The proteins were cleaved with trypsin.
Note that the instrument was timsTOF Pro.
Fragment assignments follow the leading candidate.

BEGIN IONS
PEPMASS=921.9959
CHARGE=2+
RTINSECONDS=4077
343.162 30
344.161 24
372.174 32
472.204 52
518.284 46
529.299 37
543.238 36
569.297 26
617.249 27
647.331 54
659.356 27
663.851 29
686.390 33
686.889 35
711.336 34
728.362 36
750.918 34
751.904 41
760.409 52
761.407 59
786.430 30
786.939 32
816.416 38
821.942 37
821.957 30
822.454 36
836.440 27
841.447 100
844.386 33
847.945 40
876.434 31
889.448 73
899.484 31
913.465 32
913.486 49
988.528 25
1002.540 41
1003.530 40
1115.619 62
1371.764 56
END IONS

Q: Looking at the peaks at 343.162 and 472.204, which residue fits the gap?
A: The gap comes to 129.042. The residue that fits is glutamate (E), residue mass 129.043.

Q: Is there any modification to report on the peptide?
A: Yes. On the peptide: carbamidomethylation on K7.

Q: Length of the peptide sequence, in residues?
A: The peptide has 16 residues.

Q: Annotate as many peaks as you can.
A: b4 at 343.16; int(ELE) at 372.17; b5 at 472.20; y4 at 518.28; b6 at 543.24; y5 at 647.33; y11^2 at 686.39; y11^2 M+1 at 686.89; b7-NH3 at 711.34; b7 at 728.36; y12^2 at 750.92; y6 at 760.41; y13^2 at 786.43; y13^2 M+1 at 786.94; y14^2 at 821.94; b8 at 841.45; y7 at 889.45; precursor-NH3^2 at 913.47; y8 at 1002.54; y9 at 1115.62; y11 at 1371.76

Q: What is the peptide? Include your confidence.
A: AEAAEAK[+57.0215]ILELEEELK
Conf.: 0.90

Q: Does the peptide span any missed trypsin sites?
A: It has none.

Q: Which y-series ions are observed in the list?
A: y4, y5, y6, y7, y8, y9, y11, y12, y13 and y14.

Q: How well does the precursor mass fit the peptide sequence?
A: The calculated m/z comes out at 921.9884, for an error of +8.1 ppm.